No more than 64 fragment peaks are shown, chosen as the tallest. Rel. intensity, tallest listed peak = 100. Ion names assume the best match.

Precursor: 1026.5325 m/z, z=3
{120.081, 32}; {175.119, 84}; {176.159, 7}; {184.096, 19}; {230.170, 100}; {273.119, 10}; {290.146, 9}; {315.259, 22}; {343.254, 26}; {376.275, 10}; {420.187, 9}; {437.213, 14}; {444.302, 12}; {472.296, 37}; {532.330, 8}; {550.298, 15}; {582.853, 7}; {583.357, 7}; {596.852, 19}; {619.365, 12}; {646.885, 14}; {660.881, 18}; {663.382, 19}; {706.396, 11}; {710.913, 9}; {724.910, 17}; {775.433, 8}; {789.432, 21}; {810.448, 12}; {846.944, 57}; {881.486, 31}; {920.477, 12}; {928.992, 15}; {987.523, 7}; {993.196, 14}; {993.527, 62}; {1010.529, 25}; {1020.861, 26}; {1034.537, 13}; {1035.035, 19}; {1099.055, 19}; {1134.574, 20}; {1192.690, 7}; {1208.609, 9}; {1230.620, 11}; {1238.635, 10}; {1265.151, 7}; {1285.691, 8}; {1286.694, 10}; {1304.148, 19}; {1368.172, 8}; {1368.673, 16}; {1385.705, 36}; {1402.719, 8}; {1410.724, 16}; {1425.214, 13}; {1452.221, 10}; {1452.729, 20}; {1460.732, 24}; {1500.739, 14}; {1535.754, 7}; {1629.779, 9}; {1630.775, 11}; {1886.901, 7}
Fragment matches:
y1	175.119
y2	290.146
y3	437.213
y4	550.298
y5	663.382
y6	810.448
y7	881.486
y8	1010.529
y9	1238.635
y10	1385.705
y11	1500.739
y12	1629.779
y19^2+	1368.172
b1	343.254
b2	472.296
b3	619.365
b4	706.396
b5^2+	532.330
b6	1192.690
b6^2+	596.852
b7^2+	660.881
b8^2+	724.910
b9^2+	789.432
b10^2+	846.944
b11^2+	920.477
b12^2+	1034.537
b13^2+	1099.055
b14^2+	1134.574
y2-NH3	273.119
y3-NH3	420.187
y10-NH3	1368.673
a1	315.259
a2	444.302
precursor-NH3^3+	1020.861
immonium F	120.081
tag ion	230.170
b12^2+ isotope	1035.035
y12 isotope	1630.775
What it could be:
- (+229.16)-IEFSK(+229.16)EQQEDFK(+100.02)EAFLLFDR (very likely, 90%)
Chemical formula: C136[13C]8H215N29[15N]2O43; Error: -1.4 ppm; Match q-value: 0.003; Protein's organism: Mus musculus; Residues the ladder does not order: none

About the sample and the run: The sample under study is from Mus musculus. Conditions of this sample: strain: C57BL/6J; material: quadriceps muscle; extract: TiO2 phosphopeptide enrichment (acetyl-lysine flow-through); sex: female; mixed groups: young, aged, aged + Corylin, pooled reference. Proteins were subjected to digestion with trypsin. MS instrument: Orbitrap Fusion Lumos.